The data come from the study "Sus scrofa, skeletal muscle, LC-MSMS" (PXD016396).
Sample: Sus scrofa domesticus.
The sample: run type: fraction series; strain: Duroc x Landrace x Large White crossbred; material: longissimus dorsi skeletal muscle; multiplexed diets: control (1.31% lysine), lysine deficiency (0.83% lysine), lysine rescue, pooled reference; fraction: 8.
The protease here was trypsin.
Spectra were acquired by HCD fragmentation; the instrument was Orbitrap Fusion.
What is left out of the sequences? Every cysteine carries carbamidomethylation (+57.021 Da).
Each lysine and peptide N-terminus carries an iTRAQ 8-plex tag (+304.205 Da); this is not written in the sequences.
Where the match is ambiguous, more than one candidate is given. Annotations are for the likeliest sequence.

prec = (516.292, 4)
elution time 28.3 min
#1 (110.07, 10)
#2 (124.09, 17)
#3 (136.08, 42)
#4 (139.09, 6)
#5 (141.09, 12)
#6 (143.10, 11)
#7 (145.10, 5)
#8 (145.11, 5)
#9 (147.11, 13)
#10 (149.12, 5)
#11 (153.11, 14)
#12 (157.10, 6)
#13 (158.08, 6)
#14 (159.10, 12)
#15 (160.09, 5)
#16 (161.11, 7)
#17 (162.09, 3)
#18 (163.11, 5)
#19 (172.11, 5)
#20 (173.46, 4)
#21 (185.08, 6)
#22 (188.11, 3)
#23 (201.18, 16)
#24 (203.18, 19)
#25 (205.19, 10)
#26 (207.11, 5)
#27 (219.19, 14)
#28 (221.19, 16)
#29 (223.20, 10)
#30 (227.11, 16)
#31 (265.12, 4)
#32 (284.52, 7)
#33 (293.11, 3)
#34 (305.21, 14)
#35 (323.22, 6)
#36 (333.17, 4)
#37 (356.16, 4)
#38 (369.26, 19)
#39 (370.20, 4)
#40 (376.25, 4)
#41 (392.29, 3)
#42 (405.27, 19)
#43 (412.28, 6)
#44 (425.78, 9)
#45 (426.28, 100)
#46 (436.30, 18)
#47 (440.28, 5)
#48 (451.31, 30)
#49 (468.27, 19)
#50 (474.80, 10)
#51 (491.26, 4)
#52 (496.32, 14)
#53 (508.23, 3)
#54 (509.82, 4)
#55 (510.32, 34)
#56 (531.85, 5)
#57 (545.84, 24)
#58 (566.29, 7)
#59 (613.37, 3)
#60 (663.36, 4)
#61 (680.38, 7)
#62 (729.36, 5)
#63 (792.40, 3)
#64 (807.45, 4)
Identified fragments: b2 2+ = 426.28, imm. Y = 136.08, b4 2+ = 510.32, y1 = 451.31, b5 2+ = 545.84, b1 2+ = 369.26, cleaved tag = 305.21, b3 2+ = 474.80, y3 = 680.38, y3-NH3 = 663.36, y4-NH3 = 792.40
Match: KNPAAYENDK
Posterior probability: 0.99
Lower-ranked matches: none in contention
Modified residues: only the fixed ones
Monoisotopic mass: 2061.1623 Da
Matched intensity: 40%
From protein: Cytochrome b-c1 complex subunit 8 (UQCRQ, A0A8D0SHY6)
Location: 73-82
Taxon: Sus scrofa
Neutral mass: 2061.139 Da
Residues the ladder does not order: Y6-E7, N8-D9